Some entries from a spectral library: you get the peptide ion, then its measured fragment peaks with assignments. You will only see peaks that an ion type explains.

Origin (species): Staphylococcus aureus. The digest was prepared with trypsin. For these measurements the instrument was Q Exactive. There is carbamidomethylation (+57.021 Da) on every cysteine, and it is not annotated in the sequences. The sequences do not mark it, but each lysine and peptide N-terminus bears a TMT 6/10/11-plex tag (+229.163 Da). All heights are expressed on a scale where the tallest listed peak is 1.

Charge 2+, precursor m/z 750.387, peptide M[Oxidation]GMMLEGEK
230.170, 1.000 cleaved tag
370.228, 0.107 b2-CH4SO
376.276, 0.448 y1
377.205, 0.078 b1
501.269, 0.234 b3-CH4SO
505.318, 0.091 y2
562.340, 0.562 y3
632.310, 0.310 b4-CH4SO
691.382, 0.327 y4
696.308, 0.059 b4
745.393, 0.234 b5-CH4SO
804.466, 0.264 y5
874.436, 0.371 b6-CH4SO
931.457, 0.088 b7-CH4SO
935.506, 0.222 y6
1060.500, 0.204 b8-CH4SO
1066.548, 0.077 y7
1123.570, 0.347 y8
Certainty: confident, 99%